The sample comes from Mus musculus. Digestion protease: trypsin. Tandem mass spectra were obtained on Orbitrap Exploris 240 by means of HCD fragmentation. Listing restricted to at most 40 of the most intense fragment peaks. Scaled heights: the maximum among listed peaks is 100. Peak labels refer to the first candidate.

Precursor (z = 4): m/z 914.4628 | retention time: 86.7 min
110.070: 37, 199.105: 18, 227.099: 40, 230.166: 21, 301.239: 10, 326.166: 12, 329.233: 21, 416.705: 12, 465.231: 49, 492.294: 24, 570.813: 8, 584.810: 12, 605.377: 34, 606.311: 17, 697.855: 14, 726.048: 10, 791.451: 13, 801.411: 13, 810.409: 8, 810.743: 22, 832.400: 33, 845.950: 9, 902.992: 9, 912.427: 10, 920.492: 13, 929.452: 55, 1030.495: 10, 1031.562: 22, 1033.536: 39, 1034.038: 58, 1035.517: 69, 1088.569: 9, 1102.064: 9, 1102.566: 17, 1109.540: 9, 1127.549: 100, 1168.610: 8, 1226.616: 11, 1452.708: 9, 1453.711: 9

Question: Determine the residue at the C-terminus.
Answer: R, arginine.

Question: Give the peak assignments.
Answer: y6 at 606.311 | y8 at 832.400 | y8++ at 416.705 | y9 at 929.452 | y9++ at 465.231 | y10 at 1030.495 | y11 at 1127.549 | y12 at 1226.616 | y14 at 1452.708 | y27+++ at 1109.540 | b1 at 329.233 | b2 at 492.294 | b3 at 605.377 | b4 at 791.451 | b5 at 920.492 | b6 at 1035.517 | b10++ at 845.950 | b13++ at 1033.536 | b14++ at 1102.064 | b16+++ at 810.409 | y9-NH3 at 912.427 | a1 at 301.239 | internal PT at 199.105 | internal PE at 227.099 | internal PEV at 326.166 | Imm-H at 110.070 | tag ion at 230.166 | b16+++ 13C at 810.743 | b13++ 13C at 1034.038 | b14++ 13C at 1102.566 | y14 13C at 1453.711

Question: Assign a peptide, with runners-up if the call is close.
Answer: [+229.1629]-VYLWEDPNSK[+229.1629]LFDHPEVPTPPESASVSR (prob. 0.99)

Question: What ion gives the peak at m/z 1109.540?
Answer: At m/z 1109.540 the ion is y27+++, which denotes the last 27 residues (YLWEDPNSKLFDHPEVPTPPESASVSR), charge 3+.